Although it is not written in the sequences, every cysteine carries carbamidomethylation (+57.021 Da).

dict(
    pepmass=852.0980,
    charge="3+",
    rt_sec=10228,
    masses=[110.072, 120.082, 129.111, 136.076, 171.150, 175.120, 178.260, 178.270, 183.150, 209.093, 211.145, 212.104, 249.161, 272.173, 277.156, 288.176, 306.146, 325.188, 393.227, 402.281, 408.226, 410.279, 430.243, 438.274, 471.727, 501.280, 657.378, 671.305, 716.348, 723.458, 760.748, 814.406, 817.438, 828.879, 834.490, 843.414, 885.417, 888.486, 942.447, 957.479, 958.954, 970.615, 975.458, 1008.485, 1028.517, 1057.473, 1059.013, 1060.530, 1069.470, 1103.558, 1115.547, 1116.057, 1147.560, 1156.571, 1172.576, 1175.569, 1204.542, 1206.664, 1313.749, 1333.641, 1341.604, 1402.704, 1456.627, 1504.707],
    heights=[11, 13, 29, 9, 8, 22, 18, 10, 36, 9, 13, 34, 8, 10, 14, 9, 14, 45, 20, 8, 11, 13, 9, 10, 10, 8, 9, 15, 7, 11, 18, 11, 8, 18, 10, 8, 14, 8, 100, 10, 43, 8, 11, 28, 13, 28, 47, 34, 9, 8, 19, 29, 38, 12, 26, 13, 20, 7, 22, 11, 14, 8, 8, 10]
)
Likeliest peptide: LPNLTVFISLDHFDPEAHDAFR - 99%
PTMs: none
Molecular formula: C118H172N30O34
Mass error: +2.7 ppm
Matched intensity: 59%
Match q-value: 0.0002
From protein: Biosynthetic heme protein (RHE_PD00342, Q8KKS2)
Organism: Rhizobium etli
Residues the ladder does not order: S9-L10, P15-E16, A17-D19, A20-F21
What each peak is: immonium H = 110.072; immonium F = 120.082; y1 = 175.120; a2 = 183.150; b2 = 211.145; internal PN = 212.104; b3 = 325.188; y3 = 393.227; a4 = 410.279; b4 = 438.274; y8²⁺ = 471.727; y11²⁺ = 671.305; y6 = 716.348; y21³⁺ = 814.406; y14²⁺ = 828.879; y15²⁺ = 885.417; y8 = 942.447; y16²⁺ = 958.954; y17²⁺ = 1008.485; y9 = 1057.473; y18²⁺ = 1059.013; y19²⁺ = 1115.547; y19²⁺ iso1 = 1116.057; y20²⁺ = 1172.576; y10 = 1204.542; y11 = 1341.604; y12 = 1456.627

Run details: The sample originates from Rhizobium etli CFN 42. Sample conditions: strain: CFN42; material: bacteroids from root nodules; setting: symbiosis with Phaseolus vulgaris; time: 18 days post-inoculation. The digesting enzyme was trypsin. Acquisition details: instrument LTQ, fragmentation HCD.